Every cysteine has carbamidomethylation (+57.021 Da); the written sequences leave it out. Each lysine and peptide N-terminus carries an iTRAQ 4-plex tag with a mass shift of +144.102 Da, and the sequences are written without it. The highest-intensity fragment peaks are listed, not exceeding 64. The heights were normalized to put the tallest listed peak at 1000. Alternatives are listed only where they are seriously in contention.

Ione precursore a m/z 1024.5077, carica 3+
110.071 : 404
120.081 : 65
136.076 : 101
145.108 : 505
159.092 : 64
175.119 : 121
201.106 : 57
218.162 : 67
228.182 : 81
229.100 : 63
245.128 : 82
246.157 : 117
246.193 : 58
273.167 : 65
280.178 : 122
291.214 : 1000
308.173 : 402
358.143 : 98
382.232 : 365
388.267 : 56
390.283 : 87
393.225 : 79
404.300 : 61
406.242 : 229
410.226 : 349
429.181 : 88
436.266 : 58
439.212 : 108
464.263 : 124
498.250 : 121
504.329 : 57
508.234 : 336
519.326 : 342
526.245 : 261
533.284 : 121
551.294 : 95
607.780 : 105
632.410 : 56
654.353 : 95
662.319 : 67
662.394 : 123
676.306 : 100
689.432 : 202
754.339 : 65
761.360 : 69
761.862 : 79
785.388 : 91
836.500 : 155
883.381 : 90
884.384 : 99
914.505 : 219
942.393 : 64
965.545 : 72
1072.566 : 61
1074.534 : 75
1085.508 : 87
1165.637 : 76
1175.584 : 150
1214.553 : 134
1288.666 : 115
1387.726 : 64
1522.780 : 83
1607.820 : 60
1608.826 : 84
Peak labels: {"whole tag": 145.108, "immonium H": 110.071, "int HLG": 308.173, "a3": 382.232, "b3": 410.226, "y9": 914.505, "y11": 1175.584, "b9": 1214.553, "y1": 175.119, "y12": 1288.666, "int GHPF": 439.212, "b9++": 607.780, "immonium Y": 136.076, "b10++": 676.306, "b5": 654.353, "b6": 785.388, "b8": 1085.508, "y15 M+1": 1608.826, "b12++ M+1": 761.862, "y10": 1074.534, "b12++": 761.360, "immonium F": 120.081, "b2": 273.167, "immonium W": 159.092, "y13": 1387.726, "y15": 1607.820}
Proposed peptides:
1. AGHPFMWNEHLGYVLTCPSNLGTGLR (confident)
PTMs: only the fixed ones | Precursor mass error: -0.5 ppm | Share of listed intensity explained: 45% | Bonds covered: 15 of 25 | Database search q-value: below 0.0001 | Source protein: Creatine kinase M-type (Ckm, P07310) | Residues: 267-292 | Organism: Mus musculus | Neutral mass: 3070.501 Da | Stretches of unproven order: A1-G2, P4-F5, W7-N8, P18-L25

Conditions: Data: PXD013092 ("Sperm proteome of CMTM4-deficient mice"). Taxonomy: Mus musculus. Experimental condition: material: sperm; itraq mix: Cmtm4 knockout and wild type. Digest: trypsin. Mass spectrometer: Q Exactive.